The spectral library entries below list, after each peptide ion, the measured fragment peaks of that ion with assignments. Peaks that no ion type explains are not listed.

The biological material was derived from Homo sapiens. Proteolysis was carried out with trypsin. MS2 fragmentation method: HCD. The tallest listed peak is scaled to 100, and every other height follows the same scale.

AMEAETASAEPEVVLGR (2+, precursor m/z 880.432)
(175.091 19) [a2]
(175.120 13) [y1]
(201.088 15) [int(EA)]
(203.086 25) [b2]
(232.141 15) [y2]
(261.092 11) [int(ME)]
(332.129 30) [b3]
(345.226 16) [y3]
(403.165 16) [b4]
(444.295 19) [y4]
(532.206 6) [b5]
(543.361 10) [y5]
(615.245 8) [b6-H2O]
(633.256 7) [b6]
(686.281 8) [b7-H2O]
(769.459 100) [y7]
(898.501 46) [y8]
(969.538 47) [y9]
(1056.573 94) [y10]
(1127.611 51) [y11]
(1228.659 58) [y12]
(1357.700 20) [y13]
(1428.737 10) [y14]
Match probability: 99%

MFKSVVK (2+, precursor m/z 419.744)
(120.080 17) [immonium F]
(129.102 71) [y1-H2O]
(130.086 38) [y1-NH3]
(147.112 44) [y1]
(187.107 4) [int(SV)]
(246.180 17) [y2]
(251.120 100) [a2]
(276.170 19) [int(FK)]
(279.115 9) [b2]
(297.191 4) [int(KSV-H2O)]
(315.203 4) [int(KSV)]
(345.249 12) [y3]
(354.224 16) [y6 2+]
(414.269 26) [y4-H2O]
(432.280 57) [y4]
(462.268 5) [int(FKSV)]
(542.366 14) [y5-H2O]
(560.374 89) [y5]
(575.299 5) [b5-H2O]
(593.308 8) [b5]
(689.435 8) [y6-H2O]
(692.377 5) [b6]
(707.440 81) [y6]
Match probability: 99%